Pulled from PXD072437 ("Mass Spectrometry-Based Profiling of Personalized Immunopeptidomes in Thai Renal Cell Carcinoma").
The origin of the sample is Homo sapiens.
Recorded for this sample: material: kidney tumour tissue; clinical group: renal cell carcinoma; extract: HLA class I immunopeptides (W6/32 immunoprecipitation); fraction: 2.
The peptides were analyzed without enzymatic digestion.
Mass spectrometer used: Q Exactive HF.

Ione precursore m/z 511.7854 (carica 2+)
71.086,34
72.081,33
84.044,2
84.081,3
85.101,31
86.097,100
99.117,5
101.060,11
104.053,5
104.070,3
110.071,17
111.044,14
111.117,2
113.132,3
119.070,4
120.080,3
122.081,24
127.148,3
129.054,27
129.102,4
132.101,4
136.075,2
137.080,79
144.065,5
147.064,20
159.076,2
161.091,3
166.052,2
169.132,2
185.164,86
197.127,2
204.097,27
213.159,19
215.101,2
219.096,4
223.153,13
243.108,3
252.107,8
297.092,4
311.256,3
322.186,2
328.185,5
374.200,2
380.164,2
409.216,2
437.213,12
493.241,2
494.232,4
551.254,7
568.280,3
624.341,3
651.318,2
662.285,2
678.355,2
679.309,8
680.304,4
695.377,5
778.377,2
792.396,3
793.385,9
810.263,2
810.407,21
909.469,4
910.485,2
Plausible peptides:
* LVDAIHNQL - 99%
Modified residues: none
Chemical formula: C45H75N13O14
Calculated monoisotopic mass: 1021.5556 Da
Explained intensity: 48%
Bond coverage: 6 of 8
Source protein: Ufm1-specific protease 2 (UFSP2, Q9NUQ7)
Organism: Homo sapiens
Measured neutral mass: 1021.556 Da
Peak identities:
ion	m/z
y1	132.101
y3	374.200
y5	624.341
y6	695.377
y7	810.407
y8	909.469
b2	213.159
b3	328.185
y4-NH3	494.232
y6-NH3	678.355
y7-H2O	792.396
y7-NH3	793.385
a2	185.164
int. VD	215.101
int. NQ	243.108
int. HN	252.107
int. AIH	322.186
int. HNQ	380.164
int. DAIH	437.213
imm. V	72.081
imm. Q-NH3	84.044
imm. L/I	86.097
imm. H	110.071